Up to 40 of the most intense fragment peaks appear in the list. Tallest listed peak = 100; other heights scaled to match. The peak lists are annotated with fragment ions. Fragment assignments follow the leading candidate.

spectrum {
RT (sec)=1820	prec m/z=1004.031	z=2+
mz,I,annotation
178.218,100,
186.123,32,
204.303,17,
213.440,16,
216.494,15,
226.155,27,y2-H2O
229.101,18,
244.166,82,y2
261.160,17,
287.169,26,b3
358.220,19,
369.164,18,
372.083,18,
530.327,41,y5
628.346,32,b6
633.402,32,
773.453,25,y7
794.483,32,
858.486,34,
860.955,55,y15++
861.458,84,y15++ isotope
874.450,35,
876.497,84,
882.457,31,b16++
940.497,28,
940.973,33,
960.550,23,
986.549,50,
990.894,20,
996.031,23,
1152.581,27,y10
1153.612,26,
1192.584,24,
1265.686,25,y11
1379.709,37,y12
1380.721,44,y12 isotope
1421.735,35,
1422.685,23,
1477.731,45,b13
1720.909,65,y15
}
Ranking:
- TGKPMINLYTDKDTGKPK, fairly confident, 90%
PTMs: none
Elemental formula: C88H147N23O28S
Intensity explained: 46%
Bond coverage: 7 of 17
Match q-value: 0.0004
Protein: TATA-binding protein-associated factor 2N (TAF15, Q92804)
Species: Homo sapiens
Precursor neutral mass: 2006.047 Da
Stretches of unproven order: T1-K3, P4-I6, Y9-D11, K12-D13, T14-K16, P17-K18

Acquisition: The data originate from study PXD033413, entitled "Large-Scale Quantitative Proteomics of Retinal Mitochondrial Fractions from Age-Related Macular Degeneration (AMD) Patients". Material from Homo sapiens was analysed. Sample conditions: material: retinal pigment epithelium, organelle-enriched fraction; clinical group: no AMD (Minnesota Grading System stage 1). Digestion of the proteins employed trypsin. Instrument used: Orbitrap Fusion Lumos.